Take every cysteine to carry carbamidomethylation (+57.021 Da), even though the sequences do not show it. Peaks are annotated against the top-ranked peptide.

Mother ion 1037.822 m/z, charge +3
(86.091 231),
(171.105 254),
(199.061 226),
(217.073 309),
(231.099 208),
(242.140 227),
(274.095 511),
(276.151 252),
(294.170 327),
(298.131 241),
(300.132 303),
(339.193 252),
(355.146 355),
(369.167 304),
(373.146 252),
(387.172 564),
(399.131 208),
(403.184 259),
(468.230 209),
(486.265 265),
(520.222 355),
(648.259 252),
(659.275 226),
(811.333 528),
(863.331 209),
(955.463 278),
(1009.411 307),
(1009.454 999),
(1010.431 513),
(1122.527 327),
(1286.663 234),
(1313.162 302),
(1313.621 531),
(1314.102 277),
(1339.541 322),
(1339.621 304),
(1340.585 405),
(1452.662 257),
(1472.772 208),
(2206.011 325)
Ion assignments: 276.151 (y2), 369.167 (b4-H2O), 468.230 (b5-H2O), 486.265 (b5), 520.222 (y4), 648.259 (y5), 811.333 (y6), 1009.454 (y8), 1122.527 (y9), 1313.162 (y22++), 1339.621 (y11), 1452.662 (y12)
Best match: IGESVFTTAIQICTHLGCIPTYQDEEK isolated at M+1, probability 65%; alternatively IGESVFTTAIQ(+0.98)ICTHLGCIPTYQDEEK, probability 20%
Precursor neutral mass: 3110.444 Da (M+1 peak)

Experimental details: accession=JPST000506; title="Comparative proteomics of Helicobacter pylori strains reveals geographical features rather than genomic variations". Sample details: organism: Helicobacter pylori. The enzyme used for digestion was trypsin.